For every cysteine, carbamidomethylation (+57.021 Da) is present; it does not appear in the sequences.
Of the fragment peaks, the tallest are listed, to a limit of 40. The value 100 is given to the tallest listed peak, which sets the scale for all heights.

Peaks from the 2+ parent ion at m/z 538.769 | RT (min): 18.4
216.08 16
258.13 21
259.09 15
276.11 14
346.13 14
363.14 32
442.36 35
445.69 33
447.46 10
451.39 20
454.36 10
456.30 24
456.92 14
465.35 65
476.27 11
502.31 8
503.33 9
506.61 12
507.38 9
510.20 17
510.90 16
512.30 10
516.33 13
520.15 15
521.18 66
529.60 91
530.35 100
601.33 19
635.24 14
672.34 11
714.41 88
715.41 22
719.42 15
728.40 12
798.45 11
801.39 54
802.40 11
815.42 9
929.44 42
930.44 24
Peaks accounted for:
- 276.11: y(2) +QE
- 363.14: y(3) +S
- 476.27: y(4) +L
- 445.69: y(7)++ +REE
- 601.33: b(5)
- 714.41: b(6) +L
- 801.39: b(7) +S
- 929.44: b(8) +Q
- 465.35: b(8)++
- 258.13: y(2)-H2O
- 346.13: y(3)-NH3
- 529.60: prec-H2O++
- 715.41: b(6) isotope
- 802.40: b(7) isotope
- 930.44: b(8) isotope
Call: VSREELSQE
Match confidence: confident, 99%
Close rivals: nothing close
PTMs: none
Formula: C43H73N13O19
Monoisotopic mass: 1075.5146 Da
Bond coverage: 5 of 8
Measured neutral mass: 1075.523 Da

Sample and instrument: Sample details: run type: standard; material: synthetic tryptic peptide pool. Instrument: Orbitrap Fusion ETD (fragmentation by CID). Fragments were measured at unit resolution, so match them within 0.5 m/z. No biological sample was used; the peptides were synthesised.